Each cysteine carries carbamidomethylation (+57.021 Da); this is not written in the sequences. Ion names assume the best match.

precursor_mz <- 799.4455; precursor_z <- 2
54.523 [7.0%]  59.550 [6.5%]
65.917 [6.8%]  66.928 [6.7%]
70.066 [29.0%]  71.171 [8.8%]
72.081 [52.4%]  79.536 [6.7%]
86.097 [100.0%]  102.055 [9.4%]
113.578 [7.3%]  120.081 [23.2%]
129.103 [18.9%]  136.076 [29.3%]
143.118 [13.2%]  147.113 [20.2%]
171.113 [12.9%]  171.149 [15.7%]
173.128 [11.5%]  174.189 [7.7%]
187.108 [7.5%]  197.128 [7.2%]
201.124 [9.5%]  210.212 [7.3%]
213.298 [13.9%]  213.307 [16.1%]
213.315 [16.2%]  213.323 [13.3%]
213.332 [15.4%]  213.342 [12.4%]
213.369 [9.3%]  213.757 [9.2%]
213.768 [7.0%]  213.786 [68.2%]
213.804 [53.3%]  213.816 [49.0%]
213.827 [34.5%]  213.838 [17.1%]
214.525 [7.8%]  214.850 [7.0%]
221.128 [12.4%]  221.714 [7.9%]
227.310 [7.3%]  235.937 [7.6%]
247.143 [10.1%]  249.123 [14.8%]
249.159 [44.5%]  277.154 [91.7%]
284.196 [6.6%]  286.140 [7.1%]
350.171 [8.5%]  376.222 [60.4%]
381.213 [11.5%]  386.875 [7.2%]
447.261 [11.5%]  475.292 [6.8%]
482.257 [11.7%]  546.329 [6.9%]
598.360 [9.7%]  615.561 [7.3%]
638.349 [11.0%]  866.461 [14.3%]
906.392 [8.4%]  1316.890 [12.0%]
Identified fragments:
86.097 → imm. L/I
277.154 → b2
376.222 → b3
72.081 → imm. V
249.159 → a2
136.076 → imm. Y
120.081 → imm. F
147.113 → y1
129.103 → y1-H2O
866.461 → y8
143.118 → int(VA-CO)
171.113 → int(VA)
482.257 → y4
173.128 → int(VT-CO)
381.213 → y3
638.349 → y6
201.124 → int(VT)
102.055 → imm. E
187.108 → int(SV)
286.140 → int(VEG)
546.329 → b5
475.292 → b4
Ranking:
* LYVVASVVEGVTSFK - 99%
PTMs: none; Calculated monoisotopic mass: 1596.8763 Da; Explained intensity: 49%; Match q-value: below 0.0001; From protein: Large subunit ribosomal protein L31e (CNAG_00703, J9VFG4); Taxon: Cryptococcus neoformans; Neutral mass: 1596.876 Da; Order taken from the database: L1-Y2, S6-V7, V8-E9, G10-V11, S13-F14

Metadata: The sample is from Cryptococcus neoformans VNI. Cells were broken by bead beating in lysis buffer and the cytoplasmic extract was cleaned on a concentrator gel. Proteins were reduced, alkylated and digested in-gel with trypsin. Label-free nanoLC-MS/MS was run on an EASY-nLC1000 with a Q Exactive HF. Recorded for this sample: strain: clinical isolate 2807 (VNI); material: cytoplasmic protein extract of yeast cells; medium: minimal medium. Protein digestion was performed with trypsin. Analysis was carried out on Q Exactive HF.